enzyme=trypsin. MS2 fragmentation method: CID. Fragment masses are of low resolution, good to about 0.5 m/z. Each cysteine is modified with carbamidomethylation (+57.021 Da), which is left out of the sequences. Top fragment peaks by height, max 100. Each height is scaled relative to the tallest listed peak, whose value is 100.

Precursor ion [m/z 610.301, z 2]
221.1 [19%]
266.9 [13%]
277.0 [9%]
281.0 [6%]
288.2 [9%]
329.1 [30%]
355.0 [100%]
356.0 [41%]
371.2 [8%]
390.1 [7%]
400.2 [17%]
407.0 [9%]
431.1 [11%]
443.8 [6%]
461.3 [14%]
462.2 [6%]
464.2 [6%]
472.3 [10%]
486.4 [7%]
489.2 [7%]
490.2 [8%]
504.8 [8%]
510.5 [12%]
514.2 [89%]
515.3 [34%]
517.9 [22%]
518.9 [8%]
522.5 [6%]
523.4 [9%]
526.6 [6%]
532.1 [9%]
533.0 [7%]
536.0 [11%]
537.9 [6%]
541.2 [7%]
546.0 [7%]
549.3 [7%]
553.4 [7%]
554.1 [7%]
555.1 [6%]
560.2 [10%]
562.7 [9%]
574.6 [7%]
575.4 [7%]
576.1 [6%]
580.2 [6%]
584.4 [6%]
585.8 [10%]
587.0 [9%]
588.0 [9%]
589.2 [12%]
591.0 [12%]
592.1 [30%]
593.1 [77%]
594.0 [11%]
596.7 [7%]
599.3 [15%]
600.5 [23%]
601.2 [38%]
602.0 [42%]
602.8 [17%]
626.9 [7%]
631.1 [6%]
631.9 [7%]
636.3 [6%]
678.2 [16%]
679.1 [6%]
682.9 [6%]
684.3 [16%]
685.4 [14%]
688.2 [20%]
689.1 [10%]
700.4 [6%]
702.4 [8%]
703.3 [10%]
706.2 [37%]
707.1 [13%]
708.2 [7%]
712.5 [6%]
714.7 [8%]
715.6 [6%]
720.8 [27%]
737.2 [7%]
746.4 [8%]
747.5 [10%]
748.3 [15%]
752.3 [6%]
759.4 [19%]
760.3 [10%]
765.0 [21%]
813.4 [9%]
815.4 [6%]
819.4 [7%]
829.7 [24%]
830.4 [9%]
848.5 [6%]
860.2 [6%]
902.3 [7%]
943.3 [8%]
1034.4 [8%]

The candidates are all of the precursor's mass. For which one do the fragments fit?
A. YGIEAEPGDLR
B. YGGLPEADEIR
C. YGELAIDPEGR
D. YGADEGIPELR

D, i.e. YGADEGIPELR.

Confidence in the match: fairly confident
Peaks accounted for: 288.2 y_2, 514.2 y_4, 684.3 y_6, 813.4 y_7, 221.1 b_2, 407.0 b_4, 593.1 b_6, 706.2 b_7, 688.2 b_7-H2O, 678.2 a_7, 601.2 precursor-H2O++, 602.0 precursor-NH3++, 515.3 y_4 iso1, 594.0 b_6 iso1, 689.1 b_7-H2O iso1, 707.1 b_7 iso1